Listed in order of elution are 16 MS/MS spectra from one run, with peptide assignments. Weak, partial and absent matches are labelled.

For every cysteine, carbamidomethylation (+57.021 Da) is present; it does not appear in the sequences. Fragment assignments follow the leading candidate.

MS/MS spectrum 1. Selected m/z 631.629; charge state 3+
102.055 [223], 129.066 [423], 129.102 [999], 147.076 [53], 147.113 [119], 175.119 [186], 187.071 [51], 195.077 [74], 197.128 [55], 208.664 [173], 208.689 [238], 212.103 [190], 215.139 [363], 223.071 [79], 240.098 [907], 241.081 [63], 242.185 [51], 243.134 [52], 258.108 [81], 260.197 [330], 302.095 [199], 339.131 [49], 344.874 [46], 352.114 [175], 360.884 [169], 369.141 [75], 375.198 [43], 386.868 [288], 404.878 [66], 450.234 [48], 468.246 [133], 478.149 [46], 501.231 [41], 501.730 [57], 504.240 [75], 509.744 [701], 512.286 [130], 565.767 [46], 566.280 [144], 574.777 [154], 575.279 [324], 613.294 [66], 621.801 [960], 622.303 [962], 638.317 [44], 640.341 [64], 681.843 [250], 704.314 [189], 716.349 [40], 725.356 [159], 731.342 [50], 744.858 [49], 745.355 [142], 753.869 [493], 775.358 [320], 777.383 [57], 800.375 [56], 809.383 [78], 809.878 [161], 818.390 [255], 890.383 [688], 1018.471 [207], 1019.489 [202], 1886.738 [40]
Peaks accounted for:
y(1) 147.113
y(2) 260.197
y(4) 512.286
y(5) 640.341
y(9)^2+ 574.777
y(11)^2+ 681.843
y(12)^2+ 725.356
y(13)^2+ 753.869
y(14)^2+ 818.390
b(2) 258.108
y(1)-H2O 129.102
y(2)-H2O 242.185
y(9)-H2O^2+ 565.767
y(12)-H2O^2+ 716.349
y(13)-H2O^2+ 744.858
y(13)-NH3^2+ 745.355
y(14)-H2O^2+ 809.383
y(14)-NH3^2+ 809.878
b(2)-H2O 240.098
b(2)-NH3 241.081
b(3)-H2O 369.141
a(1) 102.055
Hits:
1. EQEGSTLENQHQHDLK: 0.99
Calculated monoisotopic mass: 1891.8660 Da | Observed mass: 1891.865 Da
Probably co-isolated: EIKDAEAEAER (2+, m/z 630.81): y(1) 175.119, b(2) 243.134, y(3) 375.198, y(4) 504.240, y(5) 575.279, y(7) 775.358, y(8) 890.383

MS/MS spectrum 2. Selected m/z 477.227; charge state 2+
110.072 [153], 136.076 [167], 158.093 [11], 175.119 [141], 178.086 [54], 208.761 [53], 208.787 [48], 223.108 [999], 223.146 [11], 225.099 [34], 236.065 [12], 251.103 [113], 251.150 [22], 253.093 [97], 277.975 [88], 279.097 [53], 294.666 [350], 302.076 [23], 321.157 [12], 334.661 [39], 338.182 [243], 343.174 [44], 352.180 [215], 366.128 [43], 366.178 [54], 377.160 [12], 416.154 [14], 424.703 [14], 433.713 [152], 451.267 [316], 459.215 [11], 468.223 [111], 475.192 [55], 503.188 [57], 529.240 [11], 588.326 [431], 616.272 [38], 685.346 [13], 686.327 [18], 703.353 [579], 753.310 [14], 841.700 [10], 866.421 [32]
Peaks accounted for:
y(1) 175.119
y(2) 338.182
y(3) 451.267
y(4) 588.326
y(4)^2+ 294.666
y(5) 703.353
y(5)^2+ 352.180
y(6) 866.421
y(6)^2+ 433.713
b(2) 251.103
b(3) 366.128
b(4) 503.188
b(5) 616.272
y(1)-NH3 158.093
y(2)-NH3 321.157
y(5)-H2O 685.346
y(5)-NH3 686.327
y(5)-H2O^2+ 343.174
y(6)-H2O^2+ 424.703
a(2) 223.108
a(4) 475.192
p-H2O^2+ 468.223
internal DH-CO 225.099
internal HL 251.150
internal DH 253.093
internal YD 279.097
internal DHL 366.178
internal YDH 416.154
internal YDHL 529.240
H immonium 110.072
Y immonium 136.076
Hits:
1. SYDHLYR: 0.99
Calculated monoisotopic mass: 952.4403 Da | Observed mass: 952.439 Da

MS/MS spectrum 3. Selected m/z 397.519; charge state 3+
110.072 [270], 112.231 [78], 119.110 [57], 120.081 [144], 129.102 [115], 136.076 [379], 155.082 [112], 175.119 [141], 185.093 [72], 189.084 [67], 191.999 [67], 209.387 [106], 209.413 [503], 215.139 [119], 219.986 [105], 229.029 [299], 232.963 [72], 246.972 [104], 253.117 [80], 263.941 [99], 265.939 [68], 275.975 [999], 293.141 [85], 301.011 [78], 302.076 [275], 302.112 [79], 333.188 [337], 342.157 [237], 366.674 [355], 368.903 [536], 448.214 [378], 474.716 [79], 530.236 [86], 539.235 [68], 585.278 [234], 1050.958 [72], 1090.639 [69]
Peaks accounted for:
y(1) 175.119
y(3) 333.188
y(4) 448.214
y(5) 585.278
y(5)^2+ 293.141
y(6)^2+ 366.674
y(8)^2+ 474.716
y(9)^2+ 539.235
y(9)-H2O^2+ 530.236
a(2) 215.139
H immonium 110.072
F immonium 120.081
Hits:
1. IETDFHDTGR: 0.99
Calculated monoisotopic mass: 1189.5364 Da | Observed mass: 1189.535 Da

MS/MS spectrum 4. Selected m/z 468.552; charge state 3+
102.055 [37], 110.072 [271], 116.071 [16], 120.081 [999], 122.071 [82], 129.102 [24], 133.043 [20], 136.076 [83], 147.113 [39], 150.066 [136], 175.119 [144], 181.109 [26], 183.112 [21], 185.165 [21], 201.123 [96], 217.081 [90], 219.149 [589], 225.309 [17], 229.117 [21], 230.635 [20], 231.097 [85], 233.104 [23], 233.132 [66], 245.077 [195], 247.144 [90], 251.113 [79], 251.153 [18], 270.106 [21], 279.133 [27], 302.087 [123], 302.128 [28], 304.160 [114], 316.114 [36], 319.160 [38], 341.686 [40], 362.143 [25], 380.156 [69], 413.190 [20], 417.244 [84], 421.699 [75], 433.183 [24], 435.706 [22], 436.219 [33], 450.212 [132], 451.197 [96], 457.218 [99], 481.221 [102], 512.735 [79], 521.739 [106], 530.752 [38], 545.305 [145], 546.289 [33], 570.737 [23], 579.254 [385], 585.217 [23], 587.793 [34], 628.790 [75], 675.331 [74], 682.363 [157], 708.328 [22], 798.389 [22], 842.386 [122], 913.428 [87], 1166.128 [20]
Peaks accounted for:
y(1) 175.119
y(2) 304.160
y(3) 417.244
y(4) 545.305
y(5) 682.363
y(5)^2+ 341.686
y(6) 842.386
y(6)^2+ 421.699
y(7) 913.428
y(7)^2+ 457.218
y(8)^2+ 521.739
y(9)^2+ 579.254
y(10)^2+ 628.790
b(2) 247.144
y(6)-NH3^2+ 413.190
y(8)-H2O^2+ 512.735
y(9)-NH3^2+ 570.737
a(2) 219.149
internal DE-CO 217.081
internal DE 245.077
internal DEA 316.114
E immonium 102.055
H immonium 110.072
F immonium 120.081
C(cam) immonium 133.043
Hits:
1. FVDEACHQIER: 0.99
Calculated monoisotopic mass: 1402.6299 Da | Observed mass: 1402.634 Da

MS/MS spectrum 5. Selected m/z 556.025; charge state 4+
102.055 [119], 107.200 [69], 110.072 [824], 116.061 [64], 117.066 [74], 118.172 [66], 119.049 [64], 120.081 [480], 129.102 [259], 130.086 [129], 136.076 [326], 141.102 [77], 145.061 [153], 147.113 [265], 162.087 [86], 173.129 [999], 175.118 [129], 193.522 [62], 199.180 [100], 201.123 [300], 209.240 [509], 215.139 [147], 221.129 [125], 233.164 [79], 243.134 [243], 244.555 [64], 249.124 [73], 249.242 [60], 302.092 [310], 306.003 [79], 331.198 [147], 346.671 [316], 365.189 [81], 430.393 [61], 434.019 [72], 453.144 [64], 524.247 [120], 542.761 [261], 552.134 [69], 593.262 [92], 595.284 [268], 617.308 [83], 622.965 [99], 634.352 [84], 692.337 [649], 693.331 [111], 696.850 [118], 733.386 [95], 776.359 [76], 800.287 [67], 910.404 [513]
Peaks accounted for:
y(1) 175.118
y(4) 524.247
y(5) 595.284
y(6) 692.337
y(6)^2+ 346.671
y(10)^2+ 542.761
b(2) 243.134
b(12)^2+ 696.850
a(2) 215.139
E immonium 102.055
H immonium 110.072
F immonium 120.081
Y immonium 136.076
Hits:
1. LELHFRPEDPSAHPAYGER: 0.90
Calculated monoisotopic mass: 2220.0712 Da | Observed mass: 2220.071 Da

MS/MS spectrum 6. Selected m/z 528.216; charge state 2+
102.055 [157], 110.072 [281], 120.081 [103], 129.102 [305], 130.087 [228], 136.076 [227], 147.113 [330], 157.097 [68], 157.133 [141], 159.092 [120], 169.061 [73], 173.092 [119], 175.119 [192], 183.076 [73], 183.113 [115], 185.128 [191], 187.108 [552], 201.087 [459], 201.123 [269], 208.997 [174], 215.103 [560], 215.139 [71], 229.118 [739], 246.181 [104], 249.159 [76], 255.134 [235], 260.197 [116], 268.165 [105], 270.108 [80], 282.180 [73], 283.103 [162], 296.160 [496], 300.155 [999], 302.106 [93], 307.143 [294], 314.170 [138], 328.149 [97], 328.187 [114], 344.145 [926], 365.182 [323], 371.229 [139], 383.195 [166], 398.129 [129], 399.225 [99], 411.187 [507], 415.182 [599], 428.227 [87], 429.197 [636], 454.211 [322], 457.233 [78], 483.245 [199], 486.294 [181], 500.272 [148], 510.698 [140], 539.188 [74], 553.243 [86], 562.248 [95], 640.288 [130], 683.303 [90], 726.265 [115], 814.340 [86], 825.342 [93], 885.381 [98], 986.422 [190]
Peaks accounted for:
y(1) 147.113
y(2) 307.143
y(3) 454.211
y(4) 640.288
y(1)-H2O 129.102
y(1)-NH3 130.087
b(2)-H2O 169.061
b(3)-H2O 283.103
b(4)-H2O 398.129
a(1) 102.055
F immonium 120.081
W immonium 159.092
Hits:
1. EGNDWFCK: 0.90
Calculated monoisotopic mass: 1054.4178 Da | Observed mass: 1054.417 Da

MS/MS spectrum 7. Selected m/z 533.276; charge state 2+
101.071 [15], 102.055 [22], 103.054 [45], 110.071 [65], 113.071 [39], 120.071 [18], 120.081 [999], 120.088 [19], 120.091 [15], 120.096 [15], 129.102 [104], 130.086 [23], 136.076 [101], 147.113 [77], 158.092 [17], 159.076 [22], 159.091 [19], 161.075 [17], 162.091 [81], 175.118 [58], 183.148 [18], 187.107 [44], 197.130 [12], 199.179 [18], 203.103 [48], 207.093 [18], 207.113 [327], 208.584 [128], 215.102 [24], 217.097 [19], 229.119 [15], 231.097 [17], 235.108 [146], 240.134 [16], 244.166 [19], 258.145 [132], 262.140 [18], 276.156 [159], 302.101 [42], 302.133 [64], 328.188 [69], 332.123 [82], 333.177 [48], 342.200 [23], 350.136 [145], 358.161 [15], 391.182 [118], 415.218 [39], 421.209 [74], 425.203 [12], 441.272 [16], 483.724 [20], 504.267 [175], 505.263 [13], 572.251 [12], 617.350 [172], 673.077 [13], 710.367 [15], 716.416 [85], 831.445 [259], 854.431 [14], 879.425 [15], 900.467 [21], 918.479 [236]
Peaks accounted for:
y(1) 147.113
y(2) 276.156
y(3) 391.182
y(4) 504.267
y(5) 617.350
y(6) 716.416
y(7) 831.445
y(8) 918.479
b(2) 235.108
b(3) 350.136
y(1)-H2O 129.102
y(1)-NH3 130.086
y(2)-H2O 258.145
y(8)-H2O 900.467
b(2)-H2O 217.097
b(3)-H2O 332.123
a(2) 207.113
internal DV-CO 187.107
internal DV 215.102
internal LD 229.119
internal SDV 302.133
internal DVI 328.188
internal ILD 342.200
internal LDE 358.161
internal SDVI 415.218
internal DVIL 441.272
E immonium 102.055
F immonium 120.081
Hits:
1. FSDVILDEK: 0.99
Calculated monoisotopic mass: 1064.5390 Da | Observed mass: 1064.537 Da

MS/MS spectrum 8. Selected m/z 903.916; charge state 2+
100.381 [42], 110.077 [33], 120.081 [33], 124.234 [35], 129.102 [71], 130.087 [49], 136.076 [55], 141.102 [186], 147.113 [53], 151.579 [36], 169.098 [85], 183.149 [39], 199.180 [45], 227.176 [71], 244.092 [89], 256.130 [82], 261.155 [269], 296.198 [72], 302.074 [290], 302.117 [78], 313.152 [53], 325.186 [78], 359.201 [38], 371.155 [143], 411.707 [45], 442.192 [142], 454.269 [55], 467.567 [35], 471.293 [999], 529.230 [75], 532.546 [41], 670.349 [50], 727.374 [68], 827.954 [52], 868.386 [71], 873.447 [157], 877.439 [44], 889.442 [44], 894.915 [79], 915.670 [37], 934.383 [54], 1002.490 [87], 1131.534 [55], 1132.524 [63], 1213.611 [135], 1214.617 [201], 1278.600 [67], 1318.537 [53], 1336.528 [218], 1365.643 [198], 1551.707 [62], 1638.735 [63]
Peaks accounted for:
y(1) 147.113
y(2) 261.155
y(4) 471.293
y(7) 873.447
y(8) 1002.490
y(9) 1131.534
y(10) 1278.600
y(11) 1365.643
y(13) 1551.707
y(14) 1638.735
y(15)^2+ 868.386
b(2) 169.098
b(3) 256.130
b(4) 313.152
b(5) 442.192
b(6) 529.230
b(9) 934.383
b(12) 1336.528
y(1)-H2O 129.102
y(1)-NH3 130.087
y(4)-NH3 454.269
b(12)-H2O 1318.537
a(2) 141.102
p-H2O^2+ 894.915
internal PLN 325.186
internal PSGE 371.155
F immonium 120.081
Hits:
1. APSGESFEECLEPLNK: 0.99
Calculated monoisotopic mass: 1805.8142 Da | Observed mass: 1805.817 Da

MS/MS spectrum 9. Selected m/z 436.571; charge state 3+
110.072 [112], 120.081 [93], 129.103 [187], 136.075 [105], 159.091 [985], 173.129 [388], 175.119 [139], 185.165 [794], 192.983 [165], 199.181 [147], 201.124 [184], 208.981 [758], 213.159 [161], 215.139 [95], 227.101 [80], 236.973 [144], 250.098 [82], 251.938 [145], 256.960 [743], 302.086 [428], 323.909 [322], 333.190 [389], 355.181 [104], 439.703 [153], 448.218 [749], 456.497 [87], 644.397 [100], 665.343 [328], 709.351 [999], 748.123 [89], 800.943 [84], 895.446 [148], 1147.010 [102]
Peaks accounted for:
y(1) 175.119
y(5) 709.351
y(5)^2+ 355.181
y(6)^2+ 448.218
b(2) 213.159
y(6)-NH3^2+ 439.703
a(2) 185.165
internal TV-CO 173.129
internal TV 201.124
internal LT 215.139
H immonium 110.072
W immonium 159.091
Hits:
1. VLTVWPNHWR: 0.90
Calculated monoisotopic mass: 1306.6935 Da | Observed mass: 1306.691 Da

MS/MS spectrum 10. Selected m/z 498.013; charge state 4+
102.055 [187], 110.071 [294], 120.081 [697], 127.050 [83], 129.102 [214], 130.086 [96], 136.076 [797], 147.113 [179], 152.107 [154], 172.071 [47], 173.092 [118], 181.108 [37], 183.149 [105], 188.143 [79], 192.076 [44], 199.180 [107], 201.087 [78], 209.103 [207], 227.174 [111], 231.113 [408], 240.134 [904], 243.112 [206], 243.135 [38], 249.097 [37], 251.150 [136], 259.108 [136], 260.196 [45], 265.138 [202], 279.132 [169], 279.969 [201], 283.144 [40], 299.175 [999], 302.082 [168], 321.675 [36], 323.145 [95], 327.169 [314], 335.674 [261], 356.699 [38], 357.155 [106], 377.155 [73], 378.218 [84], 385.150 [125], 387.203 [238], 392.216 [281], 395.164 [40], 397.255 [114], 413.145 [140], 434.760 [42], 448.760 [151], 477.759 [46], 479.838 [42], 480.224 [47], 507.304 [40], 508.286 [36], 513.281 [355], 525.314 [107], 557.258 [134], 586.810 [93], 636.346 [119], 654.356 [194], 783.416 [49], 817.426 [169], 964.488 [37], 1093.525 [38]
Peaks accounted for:
y(1) 147.113
y(2) 260.196
y(3) 397.255
y(4) 525.314
y(5) 654.356
y(6) 817.426
y(7) 964.488
y(8) 1093.525
b(2) 209.103
b(3) 323.145
b(5) 557.258
b(5)^2+ 279.132
b(6)^2+ 335.674
b(7) 783.416
b(7)^2+ 392.216
b(8)^2+ 448.760
b(9)^2+ 513.281
b(10)^2+ 586.810
y(1)-H2O 129.102
y(1)-NH3 130.086
y(4)-H2O 507.304
y(4)-NH3 508.286
y(5)-H2O 636.346
a(2) 181.108
internal LL-CO 199.180
internal LL 227.174
internal IE 243.135
internal HL 251.150
internal EQH-H2O 377.155
internal EQH 395.164
E immonium 102.055
H immonium 110.071
F immonium 120.081
Y immonium 136.076
Hits:
1. AHNPHLLIEFYEQHLK: 0.99
Calculated monoisotopic mass: 1988.0268 Da | Observed mass: 1988.023 Da

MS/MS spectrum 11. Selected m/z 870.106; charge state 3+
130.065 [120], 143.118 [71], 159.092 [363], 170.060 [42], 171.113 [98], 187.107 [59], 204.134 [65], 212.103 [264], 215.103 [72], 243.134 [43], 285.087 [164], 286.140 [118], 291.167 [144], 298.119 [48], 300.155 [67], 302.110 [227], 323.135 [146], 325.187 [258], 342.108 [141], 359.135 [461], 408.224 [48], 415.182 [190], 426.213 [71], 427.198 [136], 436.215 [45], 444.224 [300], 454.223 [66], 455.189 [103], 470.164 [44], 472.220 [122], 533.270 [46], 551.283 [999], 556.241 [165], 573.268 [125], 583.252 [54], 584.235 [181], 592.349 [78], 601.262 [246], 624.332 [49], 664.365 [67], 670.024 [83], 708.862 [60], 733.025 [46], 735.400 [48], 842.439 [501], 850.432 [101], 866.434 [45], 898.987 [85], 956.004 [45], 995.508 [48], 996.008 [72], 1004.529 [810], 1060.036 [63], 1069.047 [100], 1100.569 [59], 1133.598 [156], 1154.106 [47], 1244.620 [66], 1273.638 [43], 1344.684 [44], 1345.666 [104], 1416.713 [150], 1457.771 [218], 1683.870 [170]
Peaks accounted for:
y(2) 204.134
y(3) 291.167
y(4) 454.223
y(5) 551.283
y(6) 664.365
y(7) 735.400
y(8) 850.432
y(10) 1100.569
y(12) 1244.620
y(13) 1345.666
y(14) 1416.713
y(14)^2+ 708.862
y(17) 1683.870
y(17)^2+ 842.439
y(18)^2+ 898.987
y(19)^2+ 956.004
y(20)^2+ 1004.529
y(21)^2+ 1069.047
y(23)^2+ 1154.106
b(2) 302.110
b(3) 359.135
b(4) 472.220
b(5) 601.262
y(2)-NH3 187.107
y(4)-H2O 436.215
y(5)-H2O 533.270
y(20)-H2O^2+ 995.508
y(20)-NH3^2+ 996.008
y(21)-H2O^2+ 1060.036
b(5)-H2O 583.252
a(4) 444.224
a(5) 573.268
internal GL-CO 143.118
internal GL 171.113
internal PN 212.103
internal LE 243.134
internal DGL 286.140
internal GLE 300.155
internal PNL 325.187
internal DGLE 415.182
internal PNLPAV 592.349
W immonium 159.092
Hits:
1. WDGLEPNLPAVATGSHIDAIPYSGK: 0.99
Calculated monoisotopic mass: 2607.2969 Da | Observed mass: 2607.296 Da

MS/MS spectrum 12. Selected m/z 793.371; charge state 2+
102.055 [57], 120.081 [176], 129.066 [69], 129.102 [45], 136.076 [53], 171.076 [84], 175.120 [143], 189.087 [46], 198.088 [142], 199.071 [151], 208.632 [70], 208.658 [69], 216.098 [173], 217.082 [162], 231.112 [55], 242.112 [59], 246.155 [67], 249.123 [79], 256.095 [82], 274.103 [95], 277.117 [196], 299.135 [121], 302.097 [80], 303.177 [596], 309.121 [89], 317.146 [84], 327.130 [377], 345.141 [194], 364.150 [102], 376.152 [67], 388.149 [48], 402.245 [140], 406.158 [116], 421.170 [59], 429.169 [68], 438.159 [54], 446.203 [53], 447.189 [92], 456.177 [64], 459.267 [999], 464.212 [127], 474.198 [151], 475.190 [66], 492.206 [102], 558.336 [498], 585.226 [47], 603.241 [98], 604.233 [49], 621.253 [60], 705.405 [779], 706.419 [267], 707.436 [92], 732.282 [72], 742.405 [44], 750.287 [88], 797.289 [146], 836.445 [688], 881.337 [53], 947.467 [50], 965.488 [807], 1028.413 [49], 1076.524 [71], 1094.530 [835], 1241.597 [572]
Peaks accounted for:
y(1) 175.120
y(2) 246.155
y(3) 303.177
y(4) 402.245
y(5) 459.267
y(6) 558.336
y(7) 705.405
y(8) 836.445
y(9) 965.488
y(10) 1094.530
y(11) 1241.597
b(2) 129.066
b(3) 216.098
b(4) 345.141
b(5) 492.206
b(6) 621.253
b(7) 750.287
b(8) 881.337
y(10)-H2O 1076.524
b(3)-H2O 198.088
b(4)-H2O 327.130
b(5)-H2O 474.198
b(6)-H2O 603.241
b(7)-H2O 732.282
a(4) 317.146
a(5) 464.212
internal SE-CO 189.087
internal SE-H2O 199.071
internal SE 217.082
internal EF-CO 249.123
internal GSE-H2O 256.095
internal GSE 274.103
internal EF 277.117
internal SEF 364.150
internal EFE-H2O 388.149
internal EFE 406.158
internal GSEF 421.170
E immonium 102.055
F immonium 120.081
Hits:
1. AGSEFEEMFVGVGAR: 0.99
Calculated monoisotopic mass: 1584.7242 Da | Observed mass: 1584.727 Da

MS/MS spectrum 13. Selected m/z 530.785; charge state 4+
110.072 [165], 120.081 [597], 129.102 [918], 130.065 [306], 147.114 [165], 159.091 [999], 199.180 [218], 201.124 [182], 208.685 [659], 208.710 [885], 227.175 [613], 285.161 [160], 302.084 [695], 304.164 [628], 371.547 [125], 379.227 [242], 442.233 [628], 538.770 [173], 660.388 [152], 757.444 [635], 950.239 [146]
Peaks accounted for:
y(1) 147.114
y(6) 660.388
y(7) 757.444
y(7)^2+ 379.227
b(9)^2+ 538.770
y(1)-H2O 129.102
H immonium 110.072
W immonium 159.091
Hits:
1. KLWPHLDADTWPDAILTK: 0.60
Observed mass: 2119.111 Da

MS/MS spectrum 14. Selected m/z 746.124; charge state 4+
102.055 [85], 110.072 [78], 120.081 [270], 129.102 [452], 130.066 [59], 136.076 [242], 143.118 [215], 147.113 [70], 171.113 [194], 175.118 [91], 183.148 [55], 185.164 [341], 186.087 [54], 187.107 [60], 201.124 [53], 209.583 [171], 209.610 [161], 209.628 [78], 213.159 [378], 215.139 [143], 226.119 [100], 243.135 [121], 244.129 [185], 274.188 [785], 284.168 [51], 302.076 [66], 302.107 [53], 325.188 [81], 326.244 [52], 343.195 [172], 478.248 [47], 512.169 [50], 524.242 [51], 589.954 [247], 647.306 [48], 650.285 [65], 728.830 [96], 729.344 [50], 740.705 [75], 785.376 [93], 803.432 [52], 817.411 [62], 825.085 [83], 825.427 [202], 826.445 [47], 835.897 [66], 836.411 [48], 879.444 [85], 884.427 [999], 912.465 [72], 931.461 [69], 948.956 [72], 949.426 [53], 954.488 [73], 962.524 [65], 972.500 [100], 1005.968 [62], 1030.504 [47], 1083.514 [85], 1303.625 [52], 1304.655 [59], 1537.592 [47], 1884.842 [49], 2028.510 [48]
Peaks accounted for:
y(1) 147.113
y(2) 284.168
y(5) 647.306
y(7) 817.411
y(8) 954.488
y(9) 1083.514
y(12)^2+ 728.830
y(13)^2+ 785.376
y(14)^2+ 835.897
y(15)^2+ 884.427
y(15)^3+ 589.954
y(16)^2+ 948.956
b(2) 213.159
b(3) 326.244
b(10) 972.500
y(1)-H2O 129.102
y(6)-NH3 729.344
b(9)-NH3 826.445
a(2) 185.164
E immonium 102.055
H immonium 110.072
Y immonium 136.076
Hits:
1. VLLTASGNSELEPTLCNVEHAVYEAHK: 0.99
Calculated monoisotopic mass: 2980.4600 Da | Observed mass: 2980.467 Da

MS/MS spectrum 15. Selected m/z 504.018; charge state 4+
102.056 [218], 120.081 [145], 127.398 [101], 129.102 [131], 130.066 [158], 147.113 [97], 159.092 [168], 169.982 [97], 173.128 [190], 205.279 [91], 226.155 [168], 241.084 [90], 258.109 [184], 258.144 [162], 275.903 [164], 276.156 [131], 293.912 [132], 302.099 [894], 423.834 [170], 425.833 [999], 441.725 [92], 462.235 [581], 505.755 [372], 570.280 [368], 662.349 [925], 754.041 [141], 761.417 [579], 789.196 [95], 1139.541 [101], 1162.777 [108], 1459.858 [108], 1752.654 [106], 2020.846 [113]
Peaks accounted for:
y(1) 147.113
y(2) 276.156
y(3) 462.235
y(5) 662.349
y(6) 761.417
b(2) 226.155
b(7)^2+ 441.725
b(8)^2+ 505.755
b(9) 1139.541
b(9)^2+ 570.280
y(1)-H2O 129.102
y(2)-H2O 258.144
y(2)-NH3^2+ 130.066
internal EQ 258.109
E immonium 102.056
W immonium 159.092
Hits:
1. KPHYNLEQELVSLWEK: 0.99
Calculated monoisotopic mass: 2012.0367 Da | Observed mass: 2012.043 Da

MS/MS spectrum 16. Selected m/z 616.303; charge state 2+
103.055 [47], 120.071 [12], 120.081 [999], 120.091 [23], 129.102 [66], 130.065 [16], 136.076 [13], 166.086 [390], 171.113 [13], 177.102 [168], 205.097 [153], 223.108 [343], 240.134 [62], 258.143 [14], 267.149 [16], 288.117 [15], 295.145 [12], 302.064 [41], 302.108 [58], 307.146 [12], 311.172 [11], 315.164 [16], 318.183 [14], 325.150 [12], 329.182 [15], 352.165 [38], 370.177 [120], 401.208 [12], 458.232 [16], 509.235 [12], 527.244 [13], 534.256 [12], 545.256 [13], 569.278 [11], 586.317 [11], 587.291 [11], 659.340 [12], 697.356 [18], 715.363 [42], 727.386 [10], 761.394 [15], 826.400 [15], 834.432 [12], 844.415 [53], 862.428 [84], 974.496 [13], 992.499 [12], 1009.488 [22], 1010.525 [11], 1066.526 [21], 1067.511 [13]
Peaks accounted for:
y(1) 166.086
y(2) 223.108
y(3) 370.177
b(2) 258.143
b(3) 329.182
b(5) 545.256
b(7) 715.363
b(8) 862.428
b(9) 1009.488
b(10) 1066.526
y(2)-H2O 205.097
y(3)-H2O 352.165
b(2)-H2O 240.134
b(3)-H2O 311.172
b(5)-H2O 527.244
b(7)-H2O 697.356
b(8)-H2O 844.415
a(8) 834.432
internal IG 171.113
internal FF-CO 267.149
internal ASE 288.117
internal FF 295.145
internal IGF 318.183
F immonium 120.081
Hits:
1. EKASEIGFFGF: 0.50
2. EKASELGFFGF: 0.50
Leucine and isoleucine cannot be told apart here.
Observed mass: 1230.591 Da

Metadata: Sample origin: Arabidopsis thaliana. Sample conditions: strain: Columbia-0; genotype: wild type. Cleavage enzyme: trypsin. MS2 spectra: HCD, acquired on Q Exactive HF.